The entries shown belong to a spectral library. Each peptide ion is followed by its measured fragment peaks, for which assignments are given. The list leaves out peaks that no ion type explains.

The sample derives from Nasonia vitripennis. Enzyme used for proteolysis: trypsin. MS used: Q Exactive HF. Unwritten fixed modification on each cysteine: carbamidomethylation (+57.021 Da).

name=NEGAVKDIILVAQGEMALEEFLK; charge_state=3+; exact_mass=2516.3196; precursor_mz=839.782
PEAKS
> mz 1166.574 RelativeIntensity 100 assignment y10
> mz 940.511 RelativeIntensity 85 assignment b9
> mz 1053.590 RelativeIntensity 73 assignment b10
> mz 849.473 RelativeIntensity 52 assignment y7
> mz 980.501 RelativeIntensity 49 assignment y8
> mz 923.480 RelativeIntensity 39 assignment b9-17
> mz 827.419 RelativeIntensity 38 assignment b8
> mz 1365.666 RelativeIntensity 33 assignment y12
> mz 1109.540 RelativeIntensity 33 assignment y9
> mz 778.432 RelativeIntensity 28 assignment y6
> mz 665.345 RelativeIntensity 27 assignment y5
> mz 1294.632 RelativeIntensity 27 assignment y11
> mz 1152.649 RelativeIntensity 25 assignment b11
> mz 1277.610 RelativeIntensity 23 assignment y11-17
> mz 536.304 RelativeIntensity 23 assignment y4
> mz 527.296 RelativeIntensity 20 assignment b10^2
> mz 340.258 RelativeIntensity 18 assignment IIL internal
> mz 714.338 RelativeIntensity 18 assignment b7
> mz 407.263 RelativeIntensity 17 assignment y3
> mz 244.092 RelativeIntensity 17 assignment b2
//
P(correct): 0.99

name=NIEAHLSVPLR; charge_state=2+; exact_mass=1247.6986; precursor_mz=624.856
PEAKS
> mz 200.139 RelativeIntensity 100 assignment a2
> mz 571.355 RelativeIntensity 63 assignment y5
> mz 684.440 RelativeIntensity 61 assignment y6
> mz 821.496 RelativeIntensity 58 assignment y7
> mz 1021.576 RelativeIntensity 57 assignment y9
> mz 228.134 RelativeIntensity 51 assignment b2
> mz 892.538 RelativeIntensity 41 assignment y8
> mz 175.119 RelativeIntensity 37 assignment y1
> mz 411.250 RelativeIntensity 33 assignment y7^2
> mz 385.256 RelativeIntensity 32 assignment y3
> mz 616.345 RelativeIntensity 29 assignment precursor-17^2
> mz 110.071 RelativeIntensity 27 assignment imm(H)
> mz 565.274 RelativeIntensity 24 assignment b5
> mz 511.292 RelativeIntensity 21 assignment y9^2
> mz 357.176 RelativeIntensity 18 assignment b3
> mz 502.291 RelativeIntensity 16 assignment y9-18^2
> mz 537.275 RelativeIntensity 15 assignment a5
> mz 678.359 RelativeIntensity 15 assignment b6
> mz 446.771 RelativeIntensity 12 assignment y8^2
> mz 484.323 RelativeIntensity 12 assignment y4
> mz 187.107 RelativeIntensity 12 assignment SV internal
> mz 428.213 RelativeIntensity 11 assignment b4
> mz 102.055 RelativeIntensity 10 assignment imm(E)
> mz 368.228 RelativeIntensity 9 assignment y3-17
> mz 615.848 RelativeIntensity 9 assignment precursor-18^2
> mz 251.150 RelativeIntensity 5 assignment HL internal
> mz 169.097 RelativeIntensity 5 assignment SV-18 internal
> mz 340.150 RelativeIntensity 5 assignment b3-17
> mz 650.361 RelativeIntensity 5 assignment a6
//
P(correct): 0.99

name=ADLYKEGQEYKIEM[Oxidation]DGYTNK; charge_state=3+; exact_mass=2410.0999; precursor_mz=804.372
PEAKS
> mz 300.155 RelativeIntensity 100 assignment b3
> mz 783.043 RelativeIntensity 85 assignment precursor-64^3
> mz 973.391 RelativeIntensity 70 assignment y8
> mz 1086.473 RelativeIntensity 62 assignment y9
> mz 582.286 RelativeIntensity 57 assignment y5
> mz 720.359 RelativeIntensity 51 assignment b6
> mz 910.905 RelativeIntensity 50 assignment y15^2
> mz 292.165 RelativeIntensity 48 assignment YK internal
> mz 261.155 RelativeIntensity 48 assignment y2
> mz 974.950 RelativeIntensity 46 assignment y16^2
> mz 1034.468 RelativeIntensity 43 assignment b9
> mz 1197.544 RelativeIntensity 43 assignment b10
> mz 844.349 RelativeIntensity 42 assignment y7
> mz 1022.477 RelativeIntensity 40 assignment y9-64
> mz 1056.475 RelativeIntensity 40 assignment y17^2
> mz 258.143 RelativeIntensity 38 assignment KE internal
> mz 362.202 RelativeIntensity 37 assignment y3
> mz 943.447 RelativeIntensity 34 assignment y16-64^2 M+1
> mz 846.379 RelativeIntensity 32 assignment y14^2
> mz 966.431 RelativeIntensity 26 assignment y16-17^2
> mz 942.949 RelativeIntensity 25 assignment y16-64^2
> mz 1024.476 RelativeIntensity 24 assignment y17-64^2
> mz 697.314 RelativeIntensity 23 assignment y6
> mz 244.128 RelativeIntensity 22 assignment y2-17
> mz 780.351 RelativeIntensity 22 assignment y7-64
> mz 742.352 RelativeIntensity 21 assignment y18^3
> mz 689.318 RelativeIntensity 21 assignment y11^2
> mz 1214.559 RelativeIntensity 21 assignment y10
> mz 878.897 RelativeIntensity 19 assignment y15-64^2
> mz 187.071 RelativeIntensity 18 assignment b2
> mz 905.434 RelativeIntensity 17 assignment b8
//
P(correct): 0.99

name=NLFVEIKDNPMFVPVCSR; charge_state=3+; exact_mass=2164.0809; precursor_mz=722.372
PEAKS
> mz 618.302 RelativeIntensity 100 assignment y5
> mz 200.139 RelativeIntensity 55 assignment a2
> mz 864.437 RelativeIntensity 46 assignment y7
> mz 375.201 RelativeIntensity 27 assignment b3
> mz 717.371 RelativeIntensity 26 assignment y6
> mz 228.134 RelativeIntensity 23 assignment b2
> mz 1092.530 RelativeIntensity 21 assignment y9
> mz 309.654 RelativeIntensity 17 assignment y5^2
> mz 1073.563 RelativeIntensity 15 assignment b9
> mz 846.422 RelativeIntensity 14 assignment y14^2
> mz 1321.613 RelativeIntensity 13 assignment y11
> mz 175.118 RelativeIntensity 13 assignment y1
> mz 969.474 RelativeIntensity 10 assignment y16^2
> mz 197.129 RelativeIntensity 10 assignment VP internal
> mz 725.348 RelativeIntensity 10 assignment y12^2
> mz 1206.573 RelativeIntensity 10 assignment y10
> mz 521.246 RelativeIntensity 8 assignment y4
> mz 872.449 RelativeIntensity 8 assignment b15^2
> mz 169.133 RelativeIntensity 7 assignment VP-28 internal
> mz 422.182 RelativeIntensity 7 assignment y3
> mz 229.118 RelativeIntensity 7 assignment VE internal
> mz 537.285 RelativeIntensity 7 assignment b9^2
> mz 699.363 RelativeIntensity 7 assignment b6-17
> mz 781.888 RelativeIntensity 7 assignment y13^2
//
P(correct): 0.90

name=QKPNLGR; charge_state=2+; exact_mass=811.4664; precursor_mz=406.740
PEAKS
> mz 556.320 RelativeIntensity 100 assignment y5
> mz 239.150 RelativeIntensity 66 assignment b2-18
> mz 398.230 RelativeIntensity 51 assignment precursor-17^2
> mz 240.133 RelativeIntensity 40 assignment b2-17
> mz 397.735 RelativeIntensity 40 assignment precursor-18^2
> mz 278.663 RelativeIntensity 30 assignment y5^2
> mz 84.081 RelativeIntensity 28 assignment imm(K-17)
> mz 86.097 RelativeIntensity 25 assignment imm(L/I)
> mz 70.066 RelativeIntensity 16 assignment imm(P)
> mz 175.119 RelativeIntensity 12 assignment y1
> mz 232.140 RelativeIntensity 10 assignment y2
> mz 101.072 RelativeIntensity 9 assignment a1
> mz 87.056 RelativeIntensity 8 assignment imm(N)
> mz 84.045 RelativeIntensity 5 assignment imm(Q-17)
> mz 459.265 RelativeIntensity 5 assignment y4
> mz 345.224 RelativeIntensity 3 assignment y3
> mz 212.104 RelativeIntensity 3 assignment PN internal
> mz 158.093 RelativeIntensity 3 assignment y1-17
//
P(correct): 0.98